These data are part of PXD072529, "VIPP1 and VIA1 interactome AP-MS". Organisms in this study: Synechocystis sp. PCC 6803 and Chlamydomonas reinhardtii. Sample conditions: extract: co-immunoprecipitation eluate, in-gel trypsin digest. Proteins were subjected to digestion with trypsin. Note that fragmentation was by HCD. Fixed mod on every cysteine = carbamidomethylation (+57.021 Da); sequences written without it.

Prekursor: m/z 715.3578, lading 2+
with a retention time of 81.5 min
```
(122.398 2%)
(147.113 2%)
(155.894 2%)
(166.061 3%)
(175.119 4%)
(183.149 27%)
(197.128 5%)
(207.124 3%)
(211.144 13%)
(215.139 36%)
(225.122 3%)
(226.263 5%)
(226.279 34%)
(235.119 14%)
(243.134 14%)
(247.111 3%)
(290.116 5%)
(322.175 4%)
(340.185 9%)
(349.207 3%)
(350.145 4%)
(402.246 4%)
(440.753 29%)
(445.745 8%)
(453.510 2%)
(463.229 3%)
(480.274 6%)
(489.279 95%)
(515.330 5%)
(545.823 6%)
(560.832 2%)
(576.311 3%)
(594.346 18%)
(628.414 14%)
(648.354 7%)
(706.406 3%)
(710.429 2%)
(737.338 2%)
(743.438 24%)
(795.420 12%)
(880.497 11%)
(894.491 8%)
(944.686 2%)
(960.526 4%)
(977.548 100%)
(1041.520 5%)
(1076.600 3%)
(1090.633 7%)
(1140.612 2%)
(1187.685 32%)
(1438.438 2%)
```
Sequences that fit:
#1 TGMVM(ox)VFGEITTK [90%]
PTMs: oxidation on M5
Bonds covered: 7 of 12
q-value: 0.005
Taxon: Chlamydomonas reinhardtii
Measured neutral mass: 1428.701 Da
Labelled peaks:
* 147.11 = y(1)
* 290.12 = b(3)
* 349.21 = y(3)
* 648.35 = y(6)
* 795.42 = y(7)
* 894.49 = y(8)
* 1041.52 = y(9)
* 1076.60 = y(10)-CH4SO